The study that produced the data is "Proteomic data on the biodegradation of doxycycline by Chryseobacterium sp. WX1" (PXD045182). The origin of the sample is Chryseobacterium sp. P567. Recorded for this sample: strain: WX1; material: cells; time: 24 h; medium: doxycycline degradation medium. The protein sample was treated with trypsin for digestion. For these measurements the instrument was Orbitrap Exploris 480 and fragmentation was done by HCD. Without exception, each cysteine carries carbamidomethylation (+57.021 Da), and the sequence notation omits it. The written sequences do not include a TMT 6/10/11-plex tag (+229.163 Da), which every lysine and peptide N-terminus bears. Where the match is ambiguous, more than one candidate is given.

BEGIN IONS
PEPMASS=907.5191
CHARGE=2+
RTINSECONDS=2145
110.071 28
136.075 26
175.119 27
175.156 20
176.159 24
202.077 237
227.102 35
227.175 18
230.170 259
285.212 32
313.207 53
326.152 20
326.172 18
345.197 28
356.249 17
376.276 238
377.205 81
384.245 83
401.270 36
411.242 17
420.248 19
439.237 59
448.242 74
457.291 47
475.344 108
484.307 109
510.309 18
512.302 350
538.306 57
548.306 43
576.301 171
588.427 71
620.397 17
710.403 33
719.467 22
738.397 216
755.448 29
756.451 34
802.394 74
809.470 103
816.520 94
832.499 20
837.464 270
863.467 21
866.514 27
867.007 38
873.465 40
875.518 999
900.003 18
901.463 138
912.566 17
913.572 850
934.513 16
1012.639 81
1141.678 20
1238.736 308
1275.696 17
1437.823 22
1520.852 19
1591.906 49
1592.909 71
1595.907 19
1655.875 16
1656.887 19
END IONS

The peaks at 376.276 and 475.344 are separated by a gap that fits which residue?
Observed 99.068, residue mass 99.068, matched to valine (V).

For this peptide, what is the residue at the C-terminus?
Lysine, i.e. K.

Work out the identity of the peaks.
376.276: y1
475.344: y2
588.427: y3
719.467: y4
816.520: y5
913.572: y6
457.291: y6^2
1012.639: y7
1141.678: y8
1238.736: y9
1437.823: y11
377.205: b1
448.242: b2
576.301: b3
802.394: b5
901.463: b6
384.245: b2-CH4SO
512.302: b3-CH4SO
738.397: b5-CH4SO
837.464: b6-CH4SO
934.513: b7-CH4SO
1275.696: b10-CH4SO
420.248: a2
548.306: a3
873.465: a6
875.518: p-CH4SO^2
227.102: internal PE
326.152: internal PPM
326.172: internal PEV
439.237: internal PPML
538.306: internal PPMLV
230.170: cleaved tag

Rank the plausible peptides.
M(+15.99)AQPEVPPMLVK 0.99

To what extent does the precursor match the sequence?
The deviation from the calculated m/z of 907.5196 is -0.6 ppm.

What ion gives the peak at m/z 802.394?
The peak at m/z 802.394 is the ion b5, which here means the first 5 residues (MAQPE), charge 1+.